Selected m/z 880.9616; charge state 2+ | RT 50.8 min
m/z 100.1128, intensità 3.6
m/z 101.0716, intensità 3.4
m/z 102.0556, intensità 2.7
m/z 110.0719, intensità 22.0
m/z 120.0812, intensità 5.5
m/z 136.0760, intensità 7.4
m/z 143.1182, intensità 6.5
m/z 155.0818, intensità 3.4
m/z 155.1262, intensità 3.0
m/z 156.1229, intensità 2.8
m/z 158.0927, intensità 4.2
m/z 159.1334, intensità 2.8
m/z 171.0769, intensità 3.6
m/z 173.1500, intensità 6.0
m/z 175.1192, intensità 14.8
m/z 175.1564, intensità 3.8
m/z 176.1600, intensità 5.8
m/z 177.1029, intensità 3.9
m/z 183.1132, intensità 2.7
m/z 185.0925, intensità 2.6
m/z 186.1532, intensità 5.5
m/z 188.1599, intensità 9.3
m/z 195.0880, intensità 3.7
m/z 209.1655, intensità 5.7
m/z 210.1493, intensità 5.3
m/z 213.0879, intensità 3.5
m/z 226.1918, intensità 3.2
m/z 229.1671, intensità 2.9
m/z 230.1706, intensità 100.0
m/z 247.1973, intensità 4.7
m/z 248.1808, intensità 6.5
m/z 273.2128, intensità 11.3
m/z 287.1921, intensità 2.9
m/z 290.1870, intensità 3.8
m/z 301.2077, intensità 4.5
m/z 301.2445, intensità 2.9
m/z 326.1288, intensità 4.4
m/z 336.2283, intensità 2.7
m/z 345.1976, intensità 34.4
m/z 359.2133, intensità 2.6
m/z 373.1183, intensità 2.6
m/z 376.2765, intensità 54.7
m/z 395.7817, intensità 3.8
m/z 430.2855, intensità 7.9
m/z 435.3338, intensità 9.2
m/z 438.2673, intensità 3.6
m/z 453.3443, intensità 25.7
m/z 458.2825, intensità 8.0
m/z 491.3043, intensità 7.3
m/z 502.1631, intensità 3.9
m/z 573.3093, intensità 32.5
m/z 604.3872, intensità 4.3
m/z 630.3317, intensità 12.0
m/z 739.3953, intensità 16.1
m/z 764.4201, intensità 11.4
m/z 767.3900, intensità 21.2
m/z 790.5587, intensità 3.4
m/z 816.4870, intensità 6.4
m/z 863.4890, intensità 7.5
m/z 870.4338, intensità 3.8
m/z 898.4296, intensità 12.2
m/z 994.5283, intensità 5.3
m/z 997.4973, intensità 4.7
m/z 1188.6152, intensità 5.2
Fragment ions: 376.2765 y(1), 491.3043 y(2), 604.3872 y(3), 764.4201 y(4), 863.4890 y(5), 994.5283 y(6), 1188.6152 y(8), 345.1976 b(1), 458.2825 b(2), 573.3093 b(3), 630.3317 b(4), 767.3900 b(5), 898.4296 b(6), 997.4973 b(7), 430.2855 a(2), 739.3953 a(5), 870.4338 a(6), 195.0880 internal GH, 326.1288 internal GHM, 110.0719 Imm-H, 230.1706 cleaved tag
Proposed sequence: [+229.1629]-DIDGHMVC[+57.0215]LDK[+229.1629] (confidence 0.99)
PTMs: a TMT 6/10/11-plex tag on the N-terminus, carbamidomethylation on C8 and a TMT 6/10/11-plex tag on K11
Chemical formula: C69[13C]8H127N17[15N]2O23S2
Monoisotopic mass: 1759.9003 Da
Bond coverage: 10 of 10
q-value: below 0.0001
Protein match: Phospholipid hydroperoxide glutathione peroxidase GPX4 (Gpx4, O70325)
Measured neutral mass: 1759.909 Da
Residues the ladder does not order: none

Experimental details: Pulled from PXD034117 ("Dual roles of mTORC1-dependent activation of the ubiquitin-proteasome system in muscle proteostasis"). The sample analysed here came from Mus musculus. The sample: material: skeletal muscle. Cleavage enzyme: trypsin. Instrument: Q Exactive HF.